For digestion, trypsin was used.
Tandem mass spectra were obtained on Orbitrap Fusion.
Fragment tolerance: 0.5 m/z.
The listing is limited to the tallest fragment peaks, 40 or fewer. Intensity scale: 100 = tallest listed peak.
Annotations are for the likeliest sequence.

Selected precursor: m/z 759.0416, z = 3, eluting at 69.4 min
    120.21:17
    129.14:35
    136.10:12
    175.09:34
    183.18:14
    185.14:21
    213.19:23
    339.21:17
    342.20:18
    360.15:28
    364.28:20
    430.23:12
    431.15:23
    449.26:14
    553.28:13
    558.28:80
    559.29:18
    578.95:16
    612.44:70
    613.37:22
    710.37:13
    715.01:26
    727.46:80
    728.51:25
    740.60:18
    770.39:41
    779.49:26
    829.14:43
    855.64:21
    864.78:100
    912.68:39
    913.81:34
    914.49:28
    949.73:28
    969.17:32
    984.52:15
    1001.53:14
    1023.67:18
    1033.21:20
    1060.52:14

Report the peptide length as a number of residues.
A total of 20 residues.

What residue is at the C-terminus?
Arginine, symbol R.

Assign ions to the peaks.
175.09 -> y1 +R; 430.23 -> y3 +VR; 727.46 -> y6 +PAE; 364.28 -> y6++; 578.95 -> y9++ +WQD; 715.01 -> y12++ +SNA; 779.49 -> y13++ +E; 829.14 -> y14++ +V; 553.28 -> y14+++; 864.78 -> y15++ +A; 949.73 -> y17++ +AV; 449.26 -> b4; 855.64 -> y15-H2O++; 213.19 -> b2-H2O; 360.15 -> b3-H2O; 431.15 -> b4-H2O; 710.37 -> y6-NH3 or y19-H2O+++; 120.21 -> immonium F; 728.51 -> y6 isotope

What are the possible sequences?
ETFAVAVESNAWQDPAEVRR
How sure: confident